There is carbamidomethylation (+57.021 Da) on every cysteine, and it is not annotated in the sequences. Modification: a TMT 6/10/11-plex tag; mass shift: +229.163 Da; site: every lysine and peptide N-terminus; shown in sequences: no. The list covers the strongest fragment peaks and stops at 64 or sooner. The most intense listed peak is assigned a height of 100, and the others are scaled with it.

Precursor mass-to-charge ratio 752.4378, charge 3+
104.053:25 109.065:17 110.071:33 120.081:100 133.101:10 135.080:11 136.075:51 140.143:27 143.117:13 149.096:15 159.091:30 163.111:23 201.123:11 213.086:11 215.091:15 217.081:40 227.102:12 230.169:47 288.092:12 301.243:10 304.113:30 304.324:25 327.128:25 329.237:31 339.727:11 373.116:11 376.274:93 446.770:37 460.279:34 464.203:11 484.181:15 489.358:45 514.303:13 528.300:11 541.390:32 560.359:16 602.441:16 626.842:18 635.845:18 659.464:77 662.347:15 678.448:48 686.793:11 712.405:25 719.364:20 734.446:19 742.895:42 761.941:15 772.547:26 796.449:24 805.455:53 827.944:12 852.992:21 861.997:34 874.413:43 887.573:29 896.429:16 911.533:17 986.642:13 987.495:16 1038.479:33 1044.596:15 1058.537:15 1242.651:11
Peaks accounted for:
y1 376.274
y2 489.358
y3 602.441
y4 659.464
y5 772.547
y6 887.573
y7 986.642
b1 329.237
b3 541.390
b4 678.448
b4²⁺ 339.727
a1 301.243
Imm-H 110.071
Imm-Y 136.075
tag ion 230.169
Top hit: VVLHPN(deam)YSQ(deam)VDIGLIK (0.70); else VVLHPN(deam)YSQVDIGLIK with an M+1 precursor (0.15)
Either deamidation, or the instrument picked a heavier isotope.
From protein: Haptoglobin (HP, P00738)
Protein positions: 236-251
Protein's organism: Homo sapiens
Measured neutral mass: 2254.292 Da

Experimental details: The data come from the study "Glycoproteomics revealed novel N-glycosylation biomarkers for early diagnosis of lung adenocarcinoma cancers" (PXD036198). Organism: Homo sapiens. The sample: material: blood plasma; extract: HILIC-enriched N-glycopeptides, deglycosylated with PNGase F; mixed groups: stage I lung adenocarcinoma and healthy controls. Cleaved with trypsin. Instrument used: Q Exactive HF. Fragmentation used: HCD.